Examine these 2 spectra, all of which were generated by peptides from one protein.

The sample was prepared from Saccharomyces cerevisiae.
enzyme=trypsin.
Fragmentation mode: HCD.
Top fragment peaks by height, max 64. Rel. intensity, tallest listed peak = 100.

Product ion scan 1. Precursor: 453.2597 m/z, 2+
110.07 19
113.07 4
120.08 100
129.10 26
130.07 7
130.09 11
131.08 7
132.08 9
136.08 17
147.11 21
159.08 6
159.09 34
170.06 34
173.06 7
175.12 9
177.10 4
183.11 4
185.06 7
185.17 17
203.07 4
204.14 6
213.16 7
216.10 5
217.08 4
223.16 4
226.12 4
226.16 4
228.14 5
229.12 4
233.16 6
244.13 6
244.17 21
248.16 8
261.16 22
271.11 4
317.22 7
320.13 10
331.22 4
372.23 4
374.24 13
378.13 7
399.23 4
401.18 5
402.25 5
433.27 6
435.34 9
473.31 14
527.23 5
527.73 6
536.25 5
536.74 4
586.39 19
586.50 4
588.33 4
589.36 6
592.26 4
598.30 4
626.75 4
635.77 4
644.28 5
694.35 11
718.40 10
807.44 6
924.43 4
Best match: DGFLVLNK [99%]
Marked peaks: 120.08: imm. F, 129.10: y1-H2O, 130.09: y1-NH3, 147.11: y1, 173.06: b2, 244.13: y2-NH3, 261.16: y2, 320.13: b3, 374.24: y3, 473.31: y4, 586.39: y5

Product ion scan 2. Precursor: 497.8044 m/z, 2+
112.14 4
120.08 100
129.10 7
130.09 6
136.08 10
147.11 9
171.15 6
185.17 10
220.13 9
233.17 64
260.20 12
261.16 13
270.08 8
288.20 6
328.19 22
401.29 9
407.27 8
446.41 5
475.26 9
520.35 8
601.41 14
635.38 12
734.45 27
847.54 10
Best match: FLVDIFLK [99%]
Marked peaks: 120.08: imm. F, 129.10: y1-H2O, 130.09: y1-NH3, 147.11: y1, 233.17: a2, 260.20: y2, 261.16: b2, 328.19: internal LVD, 407.27: y3, 475.26: b4, 520.35: y4, 635.38: y5, 734.45: y6, 847.54: y7

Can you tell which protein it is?
Mitochondrial Rho GTPase 1 (GEM1, P39722).

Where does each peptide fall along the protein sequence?
DGFLVLNK (275-282), FLVDIFLK (334-341).

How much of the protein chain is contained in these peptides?
covered=16; length=662 residues; coverage=2%